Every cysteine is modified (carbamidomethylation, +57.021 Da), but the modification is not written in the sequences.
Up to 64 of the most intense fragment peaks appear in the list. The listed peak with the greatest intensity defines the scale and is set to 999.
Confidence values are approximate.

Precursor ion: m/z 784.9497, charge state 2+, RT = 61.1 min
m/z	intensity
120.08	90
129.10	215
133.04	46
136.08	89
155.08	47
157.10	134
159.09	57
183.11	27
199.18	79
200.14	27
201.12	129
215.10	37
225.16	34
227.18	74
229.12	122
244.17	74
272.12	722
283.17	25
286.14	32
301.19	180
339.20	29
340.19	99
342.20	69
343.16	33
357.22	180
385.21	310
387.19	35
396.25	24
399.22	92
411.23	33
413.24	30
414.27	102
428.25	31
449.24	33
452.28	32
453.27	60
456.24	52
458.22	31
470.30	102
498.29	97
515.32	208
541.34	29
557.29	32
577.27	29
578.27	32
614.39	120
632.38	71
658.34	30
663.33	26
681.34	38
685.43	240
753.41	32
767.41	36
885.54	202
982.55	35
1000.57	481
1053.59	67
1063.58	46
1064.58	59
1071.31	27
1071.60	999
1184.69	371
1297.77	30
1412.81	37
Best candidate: GVDLLADTVAVTLGPK
ID confidence: almost certain, 99%
Elemental formula: C70H121N17O23; Monoisotopic mass: 1567.8821 Da; Mass error: +1.7 ppm; Bond coverage: 12 of 15; Measured neutral mass: 1567.885 Da
Assigned peaks:
a2: 129.10
internal GP: 155.08
b2: 157.10
internal TV-H2O: 183.11
internal LL-CO: 199.18
internal TV: 201.12
internal VD: 215.10
internal LL: 227.18
internal DL: 229.12
y2: 244.17
b3: 272.12
y3: 301.19
internal DLL: 342.20
a4: 357.22
b4: 385.21
internal ADTV: 387.19
internal DLLA: 413.24
y4: 414.27
b5: 498.29
y5: 515.32
y6: 614.39
y7: 685.43
y9: 885.54
y10: 1000.57
y11-H2O: 1053.59
y11: 1071.60
y12: 1184.69
y13: 1297.77

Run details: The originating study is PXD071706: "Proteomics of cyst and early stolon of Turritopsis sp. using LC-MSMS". Cysts and early stolons lysed, reduced/alkylated, proteolytically digested and cleaned up; label-free LC-MS/MS on an Orbitrap instrument; data processed in Proteome Discoverer. The sample: organism: Turritopsis sp; material: early stolon; treatment: mechanical injury. Proteolysis: trypsin. For these measurements the instrument was LTQ Orbitrap and fragmentation was done by HCD.